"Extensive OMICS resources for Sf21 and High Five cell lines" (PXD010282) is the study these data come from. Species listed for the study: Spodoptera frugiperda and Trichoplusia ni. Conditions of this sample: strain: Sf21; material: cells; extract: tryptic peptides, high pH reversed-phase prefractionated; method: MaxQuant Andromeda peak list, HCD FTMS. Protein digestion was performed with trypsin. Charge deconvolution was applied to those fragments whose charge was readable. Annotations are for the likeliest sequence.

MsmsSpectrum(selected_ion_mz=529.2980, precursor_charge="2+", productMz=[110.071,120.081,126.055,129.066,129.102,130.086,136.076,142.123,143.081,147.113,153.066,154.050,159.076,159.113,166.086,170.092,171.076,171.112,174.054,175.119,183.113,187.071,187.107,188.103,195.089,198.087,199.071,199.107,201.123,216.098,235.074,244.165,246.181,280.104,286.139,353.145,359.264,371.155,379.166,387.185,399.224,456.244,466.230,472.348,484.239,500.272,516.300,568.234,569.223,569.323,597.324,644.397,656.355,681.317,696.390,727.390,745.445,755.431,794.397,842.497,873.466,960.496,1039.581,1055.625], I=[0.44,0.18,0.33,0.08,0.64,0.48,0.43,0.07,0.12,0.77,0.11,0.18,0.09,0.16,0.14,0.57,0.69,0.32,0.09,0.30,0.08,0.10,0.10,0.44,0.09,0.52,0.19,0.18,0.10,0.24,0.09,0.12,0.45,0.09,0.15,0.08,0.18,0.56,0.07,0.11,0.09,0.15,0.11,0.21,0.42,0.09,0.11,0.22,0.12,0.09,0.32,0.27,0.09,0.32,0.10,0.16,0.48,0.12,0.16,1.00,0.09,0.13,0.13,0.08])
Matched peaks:
  147.113 y1
  246.181 y2
  359.264 y3
  472.348 y4
  644.397 y6
  745.445 y7
  842.497 y8
  216.098 b2
  129.102 y1-H2O
  130.086 y1-NH3
  198.087 b2-H2O
  199.071 b2-NH3
  568.234 b6-H2O
  569.223 b6-NH3
  681.317 b7-H2O
  794.397 b8-H2O
  188.103 a2
  286.139 int(SPT)
  371.155 int(PTGD)
  387.185 int(TGDI)
  399.224 int(GDII)
  484.239 int(PTGDI)
  597.324 int(PTGDII)
Ranked matches: {"QSPTGDIIVK": "99%"}
Molecular formula: C46H80N12O16
Precursor mass error: -0.1 ppm
Explained intensity: 55%
Species: Spodoptera frugiperda
Residues whose order the peaks leave open: Q1-S2, G5-D6